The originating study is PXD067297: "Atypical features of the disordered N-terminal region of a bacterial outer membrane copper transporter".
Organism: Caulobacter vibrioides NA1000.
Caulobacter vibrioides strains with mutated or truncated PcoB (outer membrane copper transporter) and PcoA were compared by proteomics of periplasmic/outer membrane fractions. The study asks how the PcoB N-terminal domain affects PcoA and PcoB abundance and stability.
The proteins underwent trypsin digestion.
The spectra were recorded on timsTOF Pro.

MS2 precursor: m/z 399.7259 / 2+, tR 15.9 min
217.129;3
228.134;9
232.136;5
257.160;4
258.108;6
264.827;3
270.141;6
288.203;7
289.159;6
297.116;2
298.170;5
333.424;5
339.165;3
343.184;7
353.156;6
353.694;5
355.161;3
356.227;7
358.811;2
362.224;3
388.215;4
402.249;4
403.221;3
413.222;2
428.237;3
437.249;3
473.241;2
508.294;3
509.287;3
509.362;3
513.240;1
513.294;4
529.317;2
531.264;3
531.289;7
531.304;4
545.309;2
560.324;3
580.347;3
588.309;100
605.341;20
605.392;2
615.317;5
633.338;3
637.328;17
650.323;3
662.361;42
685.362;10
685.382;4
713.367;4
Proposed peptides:
1. LPGEAVGR (fairly confident, 95%)
Mods: none
Formula: C34H59N11O11
Theoretical neutral mass: 797.4396 Da
Precursor mass error: -2.9 ppm
Matched intensity: 39%
Cleavages seen: 4 of 7
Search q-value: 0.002
Order taken from the database: A5-R8
Ions assigned:
228.13 internal AVG
258.11 internal GEA
343.18 y7^2+
355.16 internal PGEA
402.25 y4
531.29 y5
588.31 y6
685.36 y7